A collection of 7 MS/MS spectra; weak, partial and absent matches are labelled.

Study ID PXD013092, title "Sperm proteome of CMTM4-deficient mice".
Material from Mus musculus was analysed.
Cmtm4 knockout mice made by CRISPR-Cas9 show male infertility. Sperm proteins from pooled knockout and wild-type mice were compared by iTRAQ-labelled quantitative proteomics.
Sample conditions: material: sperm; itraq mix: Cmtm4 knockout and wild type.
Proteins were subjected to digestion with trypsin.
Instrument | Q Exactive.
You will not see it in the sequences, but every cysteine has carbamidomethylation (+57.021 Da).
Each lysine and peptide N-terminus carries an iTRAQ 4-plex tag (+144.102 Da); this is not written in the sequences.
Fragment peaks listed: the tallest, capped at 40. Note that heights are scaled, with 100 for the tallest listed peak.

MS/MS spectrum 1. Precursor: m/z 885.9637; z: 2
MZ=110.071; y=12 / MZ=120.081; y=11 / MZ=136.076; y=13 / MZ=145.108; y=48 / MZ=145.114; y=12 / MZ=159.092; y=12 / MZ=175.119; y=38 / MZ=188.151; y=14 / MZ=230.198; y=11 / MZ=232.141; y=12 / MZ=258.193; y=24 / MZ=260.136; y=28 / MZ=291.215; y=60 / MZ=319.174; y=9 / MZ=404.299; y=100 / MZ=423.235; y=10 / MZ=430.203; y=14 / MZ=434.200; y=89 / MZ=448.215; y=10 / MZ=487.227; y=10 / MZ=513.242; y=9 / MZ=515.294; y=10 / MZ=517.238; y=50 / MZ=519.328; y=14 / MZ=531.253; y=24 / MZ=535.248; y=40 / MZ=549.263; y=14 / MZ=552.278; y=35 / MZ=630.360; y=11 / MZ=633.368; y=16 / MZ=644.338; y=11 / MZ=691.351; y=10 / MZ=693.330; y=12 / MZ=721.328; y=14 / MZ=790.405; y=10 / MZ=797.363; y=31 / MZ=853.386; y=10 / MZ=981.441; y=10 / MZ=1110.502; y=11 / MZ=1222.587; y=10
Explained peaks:
mz,ion
291.215,y1
404.299,y2
519.328,y3
633.368,y4
258.193,b1
797.363,b5
230.198,a1
136.076,imm(Y)
145.108,cleaved tag
Suggested sequence: IYCTDLLN(+0.98)NDLK [0.90]
Monoisotopic mass: 1769.9113 Da

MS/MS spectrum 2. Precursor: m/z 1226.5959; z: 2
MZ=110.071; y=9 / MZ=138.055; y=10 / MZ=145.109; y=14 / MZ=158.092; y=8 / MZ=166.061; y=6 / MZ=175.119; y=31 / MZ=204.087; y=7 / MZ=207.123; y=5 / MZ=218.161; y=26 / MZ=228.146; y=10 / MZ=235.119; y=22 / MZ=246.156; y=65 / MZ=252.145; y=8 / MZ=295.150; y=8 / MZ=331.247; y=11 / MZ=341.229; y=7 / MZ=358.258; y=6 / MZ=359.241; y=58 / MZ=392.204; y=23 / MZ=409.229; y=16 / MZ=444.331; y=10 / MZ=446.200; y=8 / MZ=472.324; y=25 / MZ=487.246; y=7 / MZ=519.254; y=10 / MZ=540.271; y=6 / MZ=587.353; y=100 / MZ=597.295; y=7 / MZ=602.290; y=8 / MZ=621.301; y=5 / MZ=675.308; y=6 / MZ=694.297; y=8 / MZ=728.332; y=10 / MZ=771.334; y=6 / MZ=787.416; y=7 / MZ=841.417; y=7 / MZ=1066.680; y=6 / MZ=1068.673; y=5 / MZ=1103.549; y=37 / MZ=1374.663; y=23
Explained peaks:
mz,ion
175.119,y1
409.229,y3
540.271,y4
597.295,y5
728.332,y6
841.417,y7
1103.549,y9
1374.663,y12
246.156,b1
359.241,b2
472.324,b3
587.353,b4
158.092,y1-NH3
295.150,y2-NH3
392.204,y3-NH3
341.229,b2-H2O
787.416,b6-H2O
218.161,a1
331.247,a2
444.331,a3
207.123,internal PH-CO
235.119,internal PH
110.071,imm(H)
145.109,cleaved tag
Suggested sequence: TIIDMSSAN(+0.98)GVDYVIMGMPHR [0.80]; or TIIDMSSANGVDYVIMGMPHR via the M+1 peak [0.10]
Either deamidation, or the instrument picked a heavier isotope.

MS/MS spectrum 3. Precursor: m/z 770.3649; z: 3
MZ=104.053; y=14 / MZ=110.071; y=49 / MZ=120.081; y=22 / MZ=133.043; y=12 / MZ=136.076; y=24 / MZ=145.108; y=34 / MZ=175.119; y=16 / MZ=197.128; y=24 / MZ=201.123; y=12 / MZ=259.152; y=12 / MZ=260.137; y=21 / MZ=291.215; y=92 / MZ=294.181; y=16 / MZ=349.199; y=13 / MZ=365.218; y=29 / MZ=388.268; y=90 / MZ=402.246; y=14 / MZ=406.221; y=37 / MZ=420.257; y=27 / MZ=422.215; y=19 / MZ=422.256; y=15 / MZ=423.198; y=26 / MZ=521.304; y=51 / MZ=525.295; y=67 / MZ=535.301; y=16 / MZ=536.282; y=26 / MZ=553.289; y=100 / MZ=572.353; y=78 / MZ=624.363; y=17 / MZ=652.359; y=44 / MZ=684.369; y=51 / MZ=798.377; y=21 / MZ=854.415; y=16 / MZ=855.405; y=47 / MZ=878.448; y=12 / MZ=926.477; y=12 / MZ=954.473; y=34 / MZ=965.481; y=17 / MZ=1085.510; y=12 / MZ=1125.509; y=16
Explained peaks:
mz,ion
291.215,y1
420.257,y2
521.304,y3
684.369,y4
878.448,y6
965.481,y7
1125.509,y8
260.137,b1
423.198,b2
536.282,b3
798.377,b5
855.405,b6
954.473,b7
1085.510,b8
402.246,y2-H2O
926.477,a7
104.053,imm(M)
110.071,imm(H)
120.081,imm(F)
133.043,imm(C(cam))
136.076,imm(Y)
145.108,cleaved tag
Suggested sequence: N(+0.98)YIFDGVMVCSGHYTEK [0.85]; or something else [0.15]
Monoisotopic mass: 2308.0748 Da

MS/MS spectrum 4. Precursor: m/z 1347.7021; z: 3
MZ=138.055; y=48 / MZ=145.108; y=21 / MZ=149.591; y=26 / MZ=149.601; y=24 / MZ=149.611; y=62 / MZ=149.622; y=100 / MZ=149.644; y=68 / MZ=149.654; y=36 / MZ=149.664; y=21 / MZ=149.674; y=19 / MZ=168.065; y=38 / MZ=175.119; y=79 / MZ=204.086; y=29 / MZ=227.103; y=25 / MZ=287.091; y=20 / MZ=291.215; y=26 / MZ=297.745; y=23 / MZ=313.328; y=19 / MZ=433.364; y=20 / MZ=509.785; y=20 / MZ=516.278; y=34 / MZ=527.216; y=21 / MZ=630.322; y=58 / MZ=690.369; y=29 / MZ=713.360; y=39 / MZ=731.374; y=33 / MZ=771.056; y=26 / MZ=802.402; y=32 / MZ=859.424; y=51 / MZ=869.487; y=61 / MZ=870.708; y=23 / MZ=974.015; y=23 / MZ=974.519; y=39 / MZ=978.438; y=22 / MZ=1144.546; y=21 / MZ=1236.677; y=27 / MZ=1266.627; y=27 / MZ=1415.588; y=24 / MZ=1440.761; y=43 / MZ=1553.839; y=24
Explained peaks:
mz,ion
175.119,y1
690.369,y12 2+
974.015,y17 2+
516.278,b3
630.322,b4
731.374,b5
802.402,b6
859.424,b7
1144.546,b10
713.360,b5-H2O
145.108,cleaved tag
974.519,y17 2+ iso1
Suggested sequence: LEENTAGVGEIAPELPQ(+0.98)SIPEVEIPTSRPTSHLIDR via the M+1 peak [0.45]; or LEENTAGVGEIAPELPQSIPEVEIPTSRPTSHLIDR via the M+2 peak [0.40]
Either deamidation, or the instrument picked a heavier isotope.

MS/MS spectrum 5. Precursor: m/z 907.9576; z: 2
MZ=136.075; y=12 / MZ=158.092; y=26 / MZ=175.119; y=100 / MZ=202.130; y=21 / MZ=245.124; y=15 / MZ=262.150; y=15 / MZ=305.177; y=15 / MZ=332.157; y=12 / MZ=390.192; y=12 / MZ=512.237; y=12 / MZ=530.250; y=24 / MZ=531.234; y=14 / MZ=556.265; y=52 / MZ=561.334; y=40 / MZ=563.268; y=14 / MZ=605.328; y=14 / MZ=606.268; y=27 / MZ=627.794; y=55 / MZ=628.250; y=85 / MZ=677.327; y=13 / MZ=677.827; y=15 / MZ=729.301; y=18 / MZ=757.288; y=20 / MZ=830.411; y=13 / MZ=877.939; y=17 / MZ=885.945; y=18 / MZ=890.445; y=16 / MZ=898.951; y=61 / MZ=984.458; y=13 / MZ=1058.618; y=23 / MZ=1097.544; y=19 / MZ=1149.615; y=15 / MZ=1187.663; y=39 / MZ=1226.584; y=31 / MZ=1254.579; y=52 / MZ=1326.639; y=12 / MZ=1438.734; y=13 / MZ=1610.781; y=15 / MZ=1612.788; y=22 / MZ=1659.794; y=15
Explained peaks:
mz,ion
175.119,y1
262.150,y2
561.334,y5
1058.618,y10
1187.663,y11
202.130,b1
390.192,b3
628.250,b5
757.288,b6
1254.579,b11
158.092,y1-NH3
245.124,y2-NH3
332.157,y3-NH3
305.177,a2
1226.584,a11
898.951,precursor-H2O 2+
Suggested sequence: GMGTDEAAIIEVLSSR with a sodium ion in place of a proton (+21.982 Da) (unlocalised) [0.40]; or something else [0.60]

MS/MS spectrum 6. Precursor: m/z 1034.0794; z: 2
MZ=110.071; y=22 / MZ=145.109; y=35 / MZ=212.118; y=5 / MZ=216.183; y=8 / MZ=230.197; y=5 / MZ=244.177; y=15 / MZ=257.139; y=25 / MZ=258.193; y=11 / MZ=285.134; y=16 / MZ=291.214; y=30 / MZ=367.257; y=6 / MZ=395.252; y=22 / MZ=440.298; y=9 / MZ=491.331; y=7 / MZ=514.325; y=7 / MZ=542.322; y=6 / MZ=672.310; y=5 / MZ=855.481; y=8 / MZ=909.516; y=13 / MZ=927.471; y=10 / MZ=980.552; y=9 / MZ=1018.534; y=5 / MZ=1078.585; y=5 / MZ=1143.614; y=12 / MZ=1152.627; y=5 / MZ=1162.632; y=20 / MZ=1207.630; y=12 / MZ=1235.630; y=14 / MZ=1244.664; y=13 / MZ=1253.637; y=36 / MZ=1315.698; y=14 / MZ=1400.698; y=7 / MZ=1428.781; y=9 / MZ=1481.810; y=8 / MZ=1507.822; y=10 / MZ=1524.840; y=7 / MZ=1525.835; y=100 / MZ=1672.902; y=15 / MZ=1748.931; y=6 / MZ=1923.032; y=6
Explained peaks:
mz,ion
291.214,y1
909.516,y7
980.552,y8
1143.614,y9
1244.664,y10
1315.698,y11
1428.781,y12
1525.835,y13
1672.902,y14
258.193,b1
395.252,b2
542.322,b3
1507.822,y13-H2O
230.197,a1
367.257,a2
514.325,a3
257.139,internal HF-CO
285.134,internal HF
110.071,imm(H)
145.109,cleaved tag
Suggested sequence: IHFPLATYAPVISAEK, carrying a sodium ion in place of a proton (+21.982 Da) at an undetermined site [0.90]

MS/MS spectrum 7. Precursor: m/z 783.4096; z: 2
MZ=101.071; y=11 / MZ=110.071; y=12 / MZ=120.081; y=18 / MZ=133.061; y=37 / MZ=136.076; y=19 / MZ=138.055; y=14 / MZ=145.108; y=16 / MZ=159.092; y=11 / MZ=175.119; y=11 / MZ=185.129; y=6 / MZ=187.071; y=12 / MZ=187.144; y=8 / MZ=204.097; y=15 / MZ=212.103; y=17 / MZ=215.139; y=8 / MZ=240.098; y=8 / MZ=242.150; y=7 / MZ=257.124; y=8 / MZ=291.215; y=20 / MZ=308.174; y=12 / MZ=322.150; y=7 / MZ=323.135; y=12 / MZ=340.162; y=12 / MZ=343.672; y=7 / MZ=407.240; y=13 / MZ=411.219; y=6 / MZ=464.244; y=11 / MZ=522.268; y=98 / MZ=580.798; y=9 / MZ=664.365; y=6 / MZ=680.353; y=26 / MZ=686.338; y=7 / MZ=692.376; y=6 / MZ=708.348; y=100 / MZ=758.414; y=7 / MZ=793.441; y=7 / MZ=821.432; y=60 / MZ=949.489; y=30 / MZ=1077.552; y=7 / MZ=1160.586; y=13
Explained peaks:
mz,ion
133.061,y1
204.097,y2
308.174,b1
407.240,b2
522.268,b3
708.348,b4
821.432,b5
949.489,b6
1077.552,b7
187.071,y2-NH3
257.124,y3-H2O
1160.586,b8-H2O
680.353,a4
793.441,a5
185.129,internal IA
187.144,internal TI-CO
215.139,internal TI
242.150,internal IQ
101.071,imm(Q)
136.076,imm(Y)
159.092,imm(W)
145.108,cleaved tag
Suggested sequence: YVN(+0.98)WIQQTIAAN [0.99]
Monoisotopic mass: 1564.8007 Da